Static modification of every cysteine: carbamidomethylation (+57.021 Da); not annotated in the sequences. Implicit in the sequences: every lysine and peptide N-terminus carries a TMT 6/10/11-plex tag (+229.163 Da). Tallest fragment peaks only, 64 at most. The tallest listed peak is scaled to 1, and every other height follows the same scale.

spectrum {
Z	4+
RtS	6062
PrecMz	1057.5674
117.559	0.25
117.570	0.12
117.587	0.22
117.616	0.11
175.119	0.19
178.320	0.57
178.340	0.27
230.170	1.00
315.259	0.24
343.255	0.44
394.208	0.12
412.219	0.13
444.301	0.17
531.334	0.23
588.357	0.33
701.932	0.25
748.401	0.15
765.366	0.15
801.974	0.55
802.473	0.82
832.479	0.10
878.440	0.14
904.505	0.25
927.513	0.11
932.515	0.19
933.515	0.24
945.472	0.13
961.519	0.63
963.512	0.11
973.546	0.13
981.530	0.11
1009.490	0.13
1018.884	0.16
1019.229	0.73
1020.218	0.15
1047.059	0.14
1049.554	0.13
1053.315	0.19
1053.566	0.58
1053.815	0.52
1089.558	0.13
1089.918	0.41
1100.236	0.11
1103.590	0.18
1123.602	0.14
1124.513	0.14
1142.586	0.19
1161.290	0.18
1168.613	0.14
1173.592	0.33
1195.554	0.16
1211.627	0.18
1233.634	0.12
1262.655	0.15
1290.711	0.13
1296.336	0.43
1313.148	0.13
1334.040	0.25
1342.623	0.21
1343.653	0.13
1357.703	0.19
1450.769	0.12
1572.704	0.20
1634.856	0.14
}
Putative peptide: ITSGPFEPDLYKSEMEVQDAELKALLQSSASR
How sure: probable
Modified residues: only the fixed ones
Mass error: +0.4 ppm
Intensity explained: 46%
Bonds covered: 12 of 31
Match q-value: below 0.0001
Source protein: Proliferation-associated protein 2G4 (PA2G4, Q9UQ80)
Protein positions: 333-364
Protein's organism: Homo sapiens
Observed mass: 4226.240 Da
Interpreted peaks:
- 175.119: y1
- 230.170: tag ion
- 315.259: a1
- 343.255: b1
- 444.301: b2
- 531.334: b3
- 588.357: b4
- 701.932: y11^2
- 748.401: y7
- 801.974: y13^2
- 802.473: y13^2+i
- 832.479: b6
- 932.515: y9
- 961.519: b7
- 1018.884: y23^3
- 1053.315: p-NH3^4
- 1053.566: p-NH3^4+i
- 1053.815: p-NH3^4+2i
- 1173.592: b9
- 1313.148: b19^2

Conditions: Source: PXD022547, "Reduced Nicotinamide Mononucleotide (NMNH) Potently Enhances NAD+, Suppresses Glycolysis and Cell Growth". Sample origin: Homo sapiens. Sample details: material: cultured cells. Proteins were proteolysed with trypsin. The peptide ions were fragmented by HCD; the mass spectrometer was Orbitrap Fusion Lumos.